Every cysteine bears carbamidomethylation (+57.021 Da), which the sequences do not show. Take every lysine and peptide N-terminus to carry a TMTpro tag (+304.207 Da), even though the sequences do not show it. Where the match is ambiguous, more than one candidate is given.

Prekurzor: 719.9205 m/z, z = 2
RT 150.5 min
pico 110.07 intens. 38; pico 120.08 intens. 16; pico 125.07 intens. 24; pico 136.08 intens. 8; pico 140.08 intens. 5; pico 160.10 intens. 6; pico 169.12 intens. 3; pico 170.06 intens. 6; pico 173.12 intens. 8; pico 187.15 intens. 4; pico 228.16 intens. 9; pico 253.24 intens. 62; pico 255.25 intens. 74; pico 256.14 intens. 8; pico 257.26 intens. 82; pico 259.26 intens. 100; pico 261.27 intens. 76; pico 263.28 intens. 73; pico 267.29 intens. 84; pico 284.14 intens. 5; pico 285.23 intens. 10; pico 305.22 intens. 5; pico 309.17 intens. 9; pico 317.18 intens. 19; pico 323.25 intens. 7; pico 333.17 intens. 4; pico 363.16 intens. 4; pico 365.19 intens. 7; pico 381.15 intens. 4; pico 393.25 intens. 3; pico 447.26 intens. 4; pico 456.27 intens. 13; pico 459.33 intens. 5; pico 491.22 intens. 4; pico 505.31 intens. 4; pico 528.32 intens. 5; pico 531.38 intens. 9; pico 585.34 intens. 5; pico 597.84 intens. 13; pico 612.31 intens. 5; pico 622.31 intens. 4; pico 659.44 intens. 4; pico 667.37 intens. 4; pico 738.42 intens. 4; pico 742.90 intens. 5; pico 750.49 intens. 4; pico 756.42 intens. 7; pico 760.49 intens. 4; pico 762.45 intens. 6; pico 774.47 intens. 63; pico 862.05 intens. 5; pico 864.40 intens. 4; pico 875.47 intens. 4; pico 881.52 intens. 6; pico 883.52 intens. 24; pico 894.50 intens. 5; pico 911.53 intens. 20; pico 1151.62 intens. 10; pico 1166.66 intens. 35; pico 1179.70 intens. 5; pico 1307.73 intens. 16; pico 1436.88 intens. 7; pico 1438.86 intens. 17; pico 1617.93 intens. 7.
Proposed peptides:
* LLQDHPWLL - 0.98
PTMs: only the fixed ones
Chemical formula: C63[13C]7H108N14[15N]2O16
Theoretical neutral mass: 1437.8305 Da
Mass error: -2.8 ppm
Cleavages seen: 6 of 8
Neutral mass: 1437.826 Da
Peak assignments:
- 528.32: y4
- 531.38: b2 +LL
- 659.44: b3 +Q
- 774.47: b4 +D
- 911.53: b5 +H
- 456.27: b5²⁺
- 597.84: b7²⁺ +PW
- 1307.73: b8 +L
- 894.50: b5-NH3
- 447.26: b5-H2O²⁺
- 110.07: imm H
- 305.22: cleaved tag

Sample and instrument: Material from Cricetulus griseus was analysed. Recorded for this sample: run type: fraction series; strain: CHO-K1 GS; material: cells; extract: tryptic peptides, high pH reversed-phase fraction; fraction: fraction 4. Proteins were cut into peptides with trypsin. Instrument for these spectra: timsTOF Pro.